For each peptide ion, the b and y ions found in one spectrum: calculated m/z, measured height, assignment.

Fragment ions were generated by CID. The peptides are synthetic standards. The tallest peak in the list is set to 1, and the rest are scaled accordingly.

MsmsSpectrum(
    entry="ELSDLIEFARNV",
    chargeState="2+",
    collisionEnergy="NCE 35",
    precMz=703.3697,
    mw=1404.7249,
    peak_list=[
    (232.129, 0.043, "y2"),
    (243.134, 0.196, "b2"),
    (330.166, 0.022, "b3"),
    (388.230, 0.304, "y3"),
    (424.735, 0.022, "y7++"),
    (445.193, 0.065, "b4"),
    (459.267, 0.391, "y4"),
    (481.277, 0.043, "y8++"),
    (538.790, 0.087, "y9++"),
    (558.277, 0.348, "b5"),
    (582.306, 0.109, "y10++"),
    (587.809, 0.261, "b10++"),
    (606.336, 0.739, "y5"),
    (638.848, 0.348, "y11++"),
    (644.830, 0.261, "b11++"),
    (671.361, 0.630, "b6"),
    (735.378, 1.000, "y6"),
    (800.404, 0.217, "b7"),
    (848.462, 0.522, "y7"),
    (947.472, 0.174, "b8"),
    (961.547, 0.130, "y8"),
    (1018.509, 0.217, "b9"),
    (1076.573, 0.043, "y9"),
    (1163.605, 0.130, "y10"),
    (1174.610, 0.413, "b10"),
    (1276.690, 0.087, "y11"),
    (1288.653, 0.043, "b11")
]
)

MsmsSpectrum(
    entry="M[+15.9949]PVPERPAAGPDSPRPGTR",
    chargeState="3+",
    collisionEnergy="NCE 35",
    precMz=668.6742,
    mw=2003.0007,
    peak_list=[
    (344.164, 0.077, "b3"),
    (385.717, 1.000, "y7++"),
    (430.241, 0.077, "y4"),
    (639.831, 0.077, "y13++"),
    (717.882, 0.077, "y14++"),
    (787.891, 0.077, "b15++"),
    (830.929, 0.192, "y16++"),
    (915.452, 0.077, "b18++"),
    (1234.589, 0.231, "b12")
]
)

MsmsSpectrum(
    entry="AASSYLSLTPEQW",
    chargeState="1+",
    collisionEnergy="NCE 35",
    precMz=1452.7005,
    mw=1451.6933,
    peak_list=[
    (559.251, 0.703, "y4"),
    (593.293, 0.014, "b6"),
    (660.299, 1.000, "y5"),
    (773.383, 0.135, "y6"),
    (793.409, 0.135, "b8"),
    (860.415, 0.419, "y7"),
    (894.457, 0.892, "b9"),
    (973.499, 0.257, "y8"),
    (991.509, 0.027, "b10"),
    (1120.552, 0.176, "b11"),
    (1136.562, 0.135, "y9"),
    (1223.594, 0.122, "y10"),
    (1248.611, 0.622, "b12"),
    (1310.626, 0.122, "y11"),
    (1381.663, 0.027, "y12")
]
)

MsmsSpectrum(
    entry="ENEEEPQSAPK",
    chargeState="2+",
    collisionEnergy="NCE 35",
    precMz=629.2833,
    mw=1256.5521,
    peak_list=[
    (244.166, 0.780, "y2"),
    (314.177, 0.040, "y6++"),
    (315.203, 0.300, "y3"),
    (373.135, 0.160, "b3"),
    (402.235, 0.590, "y4"),
    (443.219, 0.020, "y8++"),
    (502.178, 0.160, "b4"),
    (507.741, 0.070, "y9++"),
    (530.293, 0.070, "y5"),
    (564.762, 0.070, "y10++"),
    (756.389, 1.000, "y7"),
    (856.332, 0.040, "b7"),
    (885.431, 0.560, "y8"),
    (943.364, 0.080, "b8"),
    (1014.474, 0.480, "y9"),
    (1111.454, 0.050, "b10"),
    (1128.517, 0.030, "y10")
]
)

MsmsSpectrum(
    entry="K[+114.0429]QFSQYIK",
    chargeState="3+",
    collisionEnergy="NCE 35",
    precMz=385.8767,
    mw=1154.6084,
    peak_list=[
    (130.602, 0.020, "y2++"),
    (147.113, 0.180, "y1"),
    (186.106, 0.070, "b2++"),
    (212.134, 0.040, "y3++"),
    (259.640, 0.060, "b3++"),
    (260.197, 0.160, "y2"),
    (276.163, 0.070, "y4++"),
    (303.156, 0.410, "b4++"),
    (319.679, 0.140, "y5++"),
    (367.185, 1.000, "b5++"),
    (371.204, 0.270, "b2"),
    (393.213, 0.030, "y6++"),
    (423.260, 0.680, "y3"),
    (448.717, 0.140, "b6++"),
    (457.243, 0.460, "y7++"),
    (505.259, 0.110, "b7++"),
    (518.272, 0.140, "b3"),
    (551.319, 0.830, "y4"),
    (605.304, 0.070, "b4"),
    (638.351, 0.250, "y5"),
    (733.363, 0.020, "b5"),
    (896.426, 0.020, "b6")
]
)

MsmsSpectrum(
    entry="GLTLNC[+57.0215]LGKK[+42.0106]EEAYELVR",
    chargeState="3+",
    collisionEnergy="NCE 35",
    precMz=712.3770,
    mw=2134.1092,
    peak_list=[
    (258.661, 0.020, "y4++"),
    (272.160, 0.040, "b3"),
    (274.187, 0.220, "y2"),
    (340.192, 0.060, "y5++"),
    (375.711, 0.020, "y6++"),
    (385.245, 0.050, "b4"),
    (387.271, 0.220, "y3"),
    (440.232, 0.030, "y7++"),
    (479.263, 0.030, "b9++"),
    (499.287, 0.070, "b5"),
    (504.753, 0.020, "y8++"),
    (516.314, 0.410, "y4"),
    (564.316, 0.220, "b10++"),
    (589.806, 0.110, "y9++"),
    (628.837, 0.800, "b11++"),
    (653.854, 0.120, "y10++"),
    (659.318, 0.060, "b6"),
    (679.377, 0.890, "y5"),
    (682.364, 0.210, "y11++"),
    (693.358, 1.000, "b12++"),
    (728.877, 0.300, "b13++"),
    (738.906, 0.050, "y12++"),
    (750.414, 0.640, "y6"),
    (772.402, 0.090, "b7"),
    (810.409, 0.330, "b14++"),
    (818.922, 0.090, "y13++"),
    (829.424, 0.040, "b8"),
    (874.930, 0.510, "b15++"),
    (875.943, 0.420, "y14++"),
    (879.457, 0.490, "y7"),
    (931.472, 0.780, "b16++"),
    (932.485, 0.310, "y15++"),
    (957.519, 0.060, "b9"),
    (981.006, 0.650, "b17++"),
    (983.009, 0.270, "y16++"),
    (1008.500, 0.150, "y8"),
    (1039.551, 0.040, "y17++"),
    (1127.624, 0.050, "b10"),
    (1178.605, 0.030, "y9"),
    (1256.667, 0.040, "b11"),
    (1456.746, 0.010, "b13")
]
)

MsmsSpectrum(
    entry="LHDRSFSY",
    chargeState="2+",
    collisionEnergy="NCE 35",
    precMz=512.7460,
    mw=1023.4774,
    peak_list=[
    (182.081, 0.150, "y1"),
    (251.150, 0.370, "b2"),
    (269.113, 0.140, "y2"),
    (330.161, 0.010, "y5++"),
    (366.177, 0.110, "b3"),
    (378.693, 0.140, "b6++"),
    (416.182, 0.010, "y3"),
    (422.209, 0.640, "b7++"),
    (456.204, 1.000, "y7++"),
    (503.214, 0.250, "y4"),
    (522.278, 0.020, "b4"),
    (609.310, 0.030, "b5"),
    (659.315, 0.090, "y5"),
    (756.379, 0.240, "b6"),
    (774.342, 0.740, "y6"),
    (843.411, 0.070, "b7"),
    (911.401, 0.030, "y7")
]
)

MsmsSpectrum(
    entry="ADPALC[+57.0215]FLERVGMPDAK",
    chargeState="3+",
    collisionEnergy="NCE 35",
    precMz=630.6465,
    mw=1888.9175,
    peak_list=[
    (468.245, 0.143, "b5"),
    (501.755, 0.071, "y9++"),
    (561.270, 0.071, "y5"),
    (587.290, 0.643, "b10++"),
    (618.292, 0.357, "y6"),
    (665.335, 0.214, "b12++"),
    (711.847, 0.286, "y12++"),
    (717.360, 0.143, "y7"),
    (768.389, 0.214, "y13++"),
    (852.434, 1.000, "y15++"),
    (873.461, 0.143, "y8")
]
)